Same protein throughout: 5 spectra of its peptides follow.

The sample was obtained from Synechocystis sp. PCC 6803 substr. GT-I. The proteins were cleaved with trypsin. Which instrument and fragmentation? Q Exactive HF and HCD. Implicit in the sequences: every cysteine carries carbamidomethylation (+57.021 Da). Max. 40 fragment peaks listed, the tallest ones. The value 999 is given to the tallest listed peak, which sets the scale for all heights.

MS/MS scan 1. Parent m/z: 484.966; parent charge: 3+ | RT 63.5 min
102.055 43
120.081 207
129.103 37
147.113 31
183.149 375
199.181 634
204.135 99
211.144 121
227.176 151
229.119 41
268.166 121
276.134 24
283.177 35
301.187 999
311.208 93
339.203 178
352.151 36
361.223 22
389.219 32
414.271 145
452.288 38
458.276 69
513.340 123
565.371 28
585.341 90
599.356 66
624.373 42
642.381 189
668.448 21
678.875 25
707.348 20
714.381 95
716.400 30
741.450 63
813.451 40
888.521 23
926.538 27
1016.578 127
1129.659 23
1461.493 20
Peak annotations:
| m/z | ion |
|---|---|
| 102.055 | immonium E |
| 120.081 | immonium F |
| 129.103 | y1-H2O |
| 147.113 | y1 |
| 183.149 | int. IP-CO |
| 199.181 | a2 |
| 204.135 | y2 |
| 211.144 | int. IP |
| 227.176 | b2 |
| 229.119 | int. VE |
| 268.166 | int. PIG |
| 276.134 | int. GAF |
| 283.177 | y3-H2O |
| 301.187 | y3 |
| 339.203 | int. PIGA |
| 389.219 | int. IGAF |
| 414.271 | y4 |
| 513.340 | y5 |
| 565.371 | b6 |
| 585.341 | int. PIGAFV |
| 624.373 | y6-H2O |
| 642.381 | y6 |
| 741.450 | y7 |
| 888.521 | y8 |
| 1016.578 | y10 |
| 1129.659 | y11 |
Best hit: IIPIGAFVEVLPGK [99%]

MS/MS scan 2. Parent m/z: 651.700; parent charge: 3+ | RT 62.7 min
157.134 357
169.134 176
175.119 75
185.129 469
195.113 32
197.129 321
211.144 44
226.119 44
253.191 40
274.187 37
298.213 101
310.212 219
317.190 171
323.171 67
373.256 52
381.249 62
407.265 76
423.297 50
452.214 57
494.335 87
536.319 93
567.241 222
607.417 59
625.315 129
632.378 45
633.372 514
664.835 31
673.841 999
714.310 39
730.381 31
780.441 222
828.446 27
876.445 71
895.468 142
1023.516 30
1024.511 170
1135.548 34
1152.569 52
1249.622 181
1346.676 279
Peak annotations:
| m/z | ion |
|---|---|
| 157.134 | a2 |
| 169.134 | int. PV-CO |
| 175.119 | y1 |
| 185.129 | b2 |
| 195.113 | int. PP |
| 197.129 | int. PV |
| 211.144 | int. IP |
| 226.119 | int. PQ |
| 274.187 | y2 |
| 298.213 | b3 |
| 310.212 | int. IPV |
| 317.190 | y5 2+ |
| 323.171 | int. PPQ |
| 373.256 | y3 |
| 407.265 | int. PVLP |
| 423.297 | int. IIPV |
| 452.214 | int. PPQE |
| 494.335 | b5 |
| 536.319 | y4 |
| 567.241 | int. PPQED |
| 607.417 | b6 |
| 625.315 | y10 2+ |
| 632.378 | int. PVLPPQ |
| 633.372 | y5 |
| 664.835 | y11-H2O 2+ |
| 673.841 | y11 2+ |
| 714.310 | int. PPQEDF |
| 730.381 | y12 2+ |
| 780.441 | y6 |
| 828.446 | y14 2+ |
| 895.468 | y7 |
| 1024.511 | y8 |
| 1135.548 | y9-NH3 |
| 1152.569 | y9 |
| 1249.622 | y10 |
| 1346.676 | y11 |
Best hit: AIIPVLPPQEDFPYVVR [99%]

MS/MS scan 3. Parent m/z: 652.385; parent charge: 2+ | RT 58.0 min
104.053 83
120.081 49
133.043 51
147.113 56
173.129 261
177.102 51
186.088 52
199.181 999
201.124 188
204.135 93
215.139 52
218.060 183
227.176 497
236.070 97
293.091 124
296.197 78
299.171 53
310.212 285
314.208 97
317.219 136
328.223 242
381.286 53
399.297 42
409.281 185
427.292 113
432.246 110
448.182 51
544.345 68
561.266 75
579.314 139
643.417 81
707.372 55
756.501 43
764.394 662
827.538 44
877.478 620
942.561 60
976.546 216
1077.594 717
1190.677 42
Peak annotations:
| m/z | ion |
|---|---|
| 120.081 | immonium F |
| 147.113 | y1 |
| 173.129 | int. TV-CO |
| 186.088 | int. GQ |
| 199.181 | a2 |
| 201.124 | int. TV |
| 204.135 | y2 |
| 215.139 | int. IT |
| 227.176 | b2 |
| 296.197 | int. ITV-H2O |
| 299.171 | int. LGQ |
| 310.212 | b3-H2O |
| 314.208 | int. ITV |
| 317.219 | y3 |
| 328.223 | b3 |
| 399.297 | a4 |
| 409.281 | b4-H2O |
| 427.292 | b4 |
| 432.246 | y4 |
| 448.182 | int. GQFD |
| 579.314 | y5 |
| 707.372 | y6 |
| 764.394 | y7 |
| 877.478 | y8 |
| 976.546 | y9 |
| 1077.594 | y10 |
| 1190.677 | y11 |
Best hit: IITVLGQFDLGK [99%]

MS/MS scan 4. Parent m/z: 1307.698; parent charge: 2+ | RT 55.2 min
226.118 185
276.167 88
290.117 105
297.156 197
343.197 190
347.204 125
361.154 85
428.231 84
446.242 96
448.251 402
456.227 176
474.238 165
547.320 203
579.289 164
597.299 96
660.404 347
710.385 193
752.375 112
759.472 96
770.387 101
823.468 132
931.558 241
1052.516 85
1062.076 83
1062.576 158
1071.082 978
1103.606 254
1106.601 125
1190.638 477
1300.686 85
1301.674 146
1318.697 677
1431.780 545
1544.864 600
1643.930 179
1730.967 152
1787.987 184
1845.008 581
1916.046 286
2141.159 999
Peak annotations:
| m/z | ion |
|---|---|
| 226.118 | int. PQ |
| 276.167 | y2 |
| 290.117 | b3 |
| 297.156 | int. APQ |
| 343.197 | int. GTLA |
| 347.204 | y3 |
| 446.242 | a5 |
| 448.251 | y4 |
| 456.227 | b5-H2O |
| 474.238 | b5 |
| 547.320 | y5 |
| 660.404 | y6 |
| 752.375 | b8-H2O |
| 759.472 | y7 |
| 770.387 | b8 |
| 931.558 | y9 |
| 1052.516 | b12-H2O |
| 1062.076 | y22-H2O 2+ |
| 1062.576 | y22-NH3 2+ |
| 1071.082 | y22 2+ |
| 1103.606 | y11 |
| 1106.601 | y23 2+ |
| 1190.638 | y12 |
| 1300.686 | y13-H2O |
| 1301.674 | y13-NH3 |
| 1318.697 | y13 |
| 1431.780 | y14 |
| 1544.864 | y15 |
| 1643.930 | y16 |
| 1730.967 | y17 |
| 1787.987 | y18 |
| 1845.008 | y19 |
| 1916.046 | y20 |
| 2141.159 | y22 |
Best hit: MGTLAPQAGGSVLIQSGDTAVLVTATR [99%]

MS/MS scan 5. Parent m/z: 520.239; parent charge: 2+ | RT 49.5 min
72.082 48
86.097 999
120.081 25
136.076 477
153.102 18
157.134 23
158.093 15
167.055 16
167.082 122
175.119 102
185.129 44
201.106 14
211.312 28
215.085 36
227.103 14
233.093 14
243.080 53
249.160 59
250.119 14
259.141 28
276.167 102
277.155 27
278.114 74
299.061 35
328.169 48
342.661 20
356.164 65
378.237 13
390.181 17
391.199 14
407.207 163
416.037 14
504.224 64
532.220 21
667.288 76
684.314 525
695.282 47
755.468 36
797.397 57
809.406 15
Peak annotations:
| m/z | ion |
|---|---|
| 86.097 | immonium L/I |
| 136.076 | immonium Y |
| 158.093 | y1-NH3 |
| 175.119 | y1 |
| 215.085 | a2 |
| 243.080 | b2 |
| 249.160 | int. IY-CO |
| 250.119 | int. YN-CO |
| 259.141 | y2-NH3 |
| 276.167 | y2 |
| 277.155 | int. IY |
| 278.114 | int. YN |
| 328.169 | a3 |
| 342.661 | y5 2+ |
| 356.164 | b3 |
| 390.181 | y3-NH3 |
| 391.199 | int. IYN |
| 407.207 | y3 |
| 504.224 | y4-NH3 |
| 667.288 | y5-NH3 |
| 684.314 | y5 |
| 797.397 | y6 |
Best hit: [-17.0265]-QMIYNMTR [99%]

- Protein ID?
  Polyribonucleotide nucleotidyltransferase (pnp, P72659).

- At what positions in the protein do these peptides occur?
  MGTLAPQAGGSVLIQSGDTAVLVTATR (19-45), IITVLGQFDLGK (252-263), AIIPVLPPQEDFPYVVR (421-437), QMIYNMTR (621-628), IIPIGAFVEVLPGK (643-656).

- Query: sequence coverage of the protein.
  Of 718 residues, they cover 78 (11%).